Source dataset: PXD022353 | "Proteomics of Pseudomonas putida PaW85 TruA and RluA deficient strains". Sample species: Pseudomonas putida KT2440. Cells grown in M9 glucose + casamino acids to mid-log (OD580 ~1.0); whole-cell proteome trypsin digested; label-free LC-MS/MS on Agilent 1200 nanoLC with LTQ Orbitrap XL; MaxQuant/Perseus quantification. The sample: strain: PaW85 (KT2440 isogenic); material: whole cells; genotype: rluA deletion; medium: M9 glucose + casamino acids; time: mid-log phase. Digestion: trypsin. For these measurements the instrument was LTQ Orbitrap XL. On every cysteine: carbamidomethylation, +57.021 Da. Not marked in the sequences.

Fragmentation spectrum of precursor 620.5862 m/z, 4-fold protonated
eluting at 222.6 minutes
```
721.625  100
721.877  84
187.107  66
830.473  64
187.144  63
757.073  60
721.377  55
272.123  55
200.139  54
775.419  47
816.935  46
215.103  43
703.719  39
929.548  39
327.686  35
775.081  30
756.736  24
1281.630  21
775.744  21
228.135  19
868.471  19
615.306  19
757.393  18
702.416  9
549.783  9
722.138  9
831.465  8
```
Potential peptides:
1. GVDVLEMHNLLTDIVQNKEALK, probability 90%
PTMs: none
Molecular formula: C108H183N29O35S
Share of listed intensity explained: 27%
Bond coverage: 6 of 21
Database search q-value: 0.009
From protein: Arginine deiminase (arcA, Q88P52)
Organism: Pseudomonas putida
Observed mass: 2478.316 Da
Order taken from the database: G1-V2, L5-I14, N17-K22
Fragment annotation: b3 (272.123), y6 (702.416), y18^3 (703.719), y20^3 (775.081), y20^3 iso1 (775.419), y7 (830.473), y8 (929.548)